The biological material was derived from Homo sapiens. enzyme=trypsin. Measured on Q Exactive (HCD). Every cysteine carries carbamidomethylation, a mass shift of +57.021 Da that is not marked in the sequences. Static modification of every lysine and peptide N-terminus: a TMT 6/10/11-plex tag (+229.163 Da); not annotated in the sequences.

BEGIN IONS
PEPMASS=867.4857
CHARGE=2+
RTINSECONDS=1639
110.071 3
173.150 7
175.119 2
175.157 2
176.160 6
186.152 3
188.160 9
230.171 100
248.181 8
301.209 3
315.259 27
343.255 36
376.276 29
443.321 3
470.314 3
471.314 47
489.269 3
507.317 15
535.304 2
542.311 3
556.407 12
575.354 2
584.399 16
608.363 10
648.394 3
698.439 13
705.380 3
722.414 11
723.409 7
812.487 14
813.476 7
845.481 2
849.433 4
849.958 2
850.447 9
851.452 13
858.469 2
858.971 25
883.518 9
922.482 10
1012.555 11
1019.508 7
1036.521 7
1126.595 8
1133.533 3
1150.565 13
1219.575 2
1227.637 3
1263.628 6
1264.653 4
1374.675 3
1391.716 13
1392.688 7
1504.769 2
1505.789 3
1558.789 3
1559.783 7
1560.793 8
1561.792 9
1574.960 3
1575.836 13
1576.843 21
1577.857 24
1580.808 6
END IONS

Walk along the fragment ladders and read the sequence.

With a charge of 2+, the precursor at m/z 867.4857 amounts to 1732.957 Da as a neutral molecule.

y series, read from the C-terminus, beginning at water plus a proton (19.018):
y1 376.276: +357.258 = K(+229.16)
y2 507.317: +131.041 = M
y3 608.363: +101.046 = T
y4 722.414: +114.051 = N
y5 851.452: +129.038 = E
y6 922.482: +71.030 = A
y7 1036.521: +114.039 = N
y8 1150.565: +114.044 = N
y10 1391.716: +241.151 = possibly L/I + Q
Remainder from the last y ion to MH+: 342.25 = L/I with the terminal +229.16

b series, read from the N-terminus, starting from a proton (1.007):
b1 343.255: +342.248 = L/I with the terminal +229.16
b2 471.314: +128.059 = Q
b3 584.399: +113.085 = L/I
b4 698.439: +114.040 = N
b5 812.487: +114.048 = N
b6 883.518: +71.031 = A
b7 1012.555: +129.037 = E
b8 1126.595: +114.040 = N
b9 1227.637: +101.042 = T
Last b ion to whole peptide (MH+, less water): 488.32 = possibly K(+229.16) + M

The peptide that matches is IQINNAENTMK, with a calculated mass of 1732.955 Da. Caveat: nothing in these steps tells L from I.

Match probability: 99%
Fragment annotation: intact tag = 230.171; b2 = 471.314; b1 = 343.255; y1 = 376.276; a1 = 315.259; p-NH3++ = 858.971; b3 = 584.399; y2 = 507.317; b5 = 812.487; y8 = 1150.565; y10 = 1391.716; y5 = 851.452; b4 = 698.439; a3 = 556.407; y4 = 722.414; b7 = 1012.555; y6 = 922.482; y3 = 608.363; b6 = 883.518; b8 = 1126.595; y7 = 1036.521; y7-NH3 = 1019.508; b9 = 1227.637; a2 = 443.321; y10-NH3 = 1374.675; y8-NH3 = 1133.533; y4-NH3 = 705.380; p-H2O++ = 858.469